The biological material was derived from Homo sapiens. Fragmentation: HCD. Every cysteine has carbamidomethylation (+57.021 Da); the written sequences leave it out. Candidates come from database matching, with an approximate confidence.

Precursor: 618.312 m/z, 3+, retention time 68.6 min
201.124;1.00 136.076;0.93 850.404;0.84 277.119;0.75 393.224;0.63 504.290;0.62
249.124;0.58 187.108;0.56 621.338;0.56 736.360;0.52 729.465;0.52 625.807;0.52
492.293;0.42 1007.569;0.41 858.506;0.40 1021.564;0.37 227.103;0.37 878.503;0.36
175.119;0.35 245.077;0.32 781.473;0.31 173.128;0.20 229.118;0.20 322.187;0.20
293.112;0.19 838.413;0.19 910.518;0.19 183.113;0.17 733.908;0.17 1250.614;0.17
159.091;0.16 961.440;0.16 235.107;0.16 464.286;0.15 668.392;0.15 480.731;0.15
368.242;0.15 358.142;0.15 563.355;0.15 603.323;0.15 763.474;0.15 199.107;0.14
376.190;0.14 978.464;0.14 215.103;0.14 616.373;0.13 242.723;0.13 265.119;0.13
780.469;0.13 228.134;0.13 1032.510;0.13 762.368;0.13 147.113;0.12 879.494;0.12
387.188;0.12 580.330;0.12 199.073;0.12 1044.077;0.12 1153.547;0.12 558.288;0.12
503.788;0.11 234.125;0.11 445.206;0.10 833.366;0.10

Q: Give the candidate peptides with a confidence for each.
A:
1) FEVSLADLQNDEVAFR (almost certain)

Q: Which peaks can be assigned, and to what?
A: y_1 (175.12), y_2 (322.19), y_3 (393.22), y_4 (492.29), y_5 (621.34), y_6 (736.36), y_7 (850.40), y_8 (978.46), b_2 (277.12), b_3 (376.19), b_7 (762.37), y_5-H2O (603.32), y_8-NH3 (961.44), y_8-H2O++ (480.73), b_4-H2O (445.21), b_5-H2O (558.29), a_2 (249.12), int. SLAD (387.19)

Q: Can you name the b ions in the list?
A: b2, b3 and b7.

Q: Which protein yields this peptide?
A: Small ribosomal subunit protein eS1 (RPS3A, P61247), residues 67 to 82.

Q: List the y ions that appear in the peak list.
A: y1, y2, y3, y4, y5, y6, y7 and y8.

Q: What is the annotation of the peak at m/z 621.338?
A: That peak, m/z 621.338, is y_5: the last 5 residues (EVAFR), charge 1+.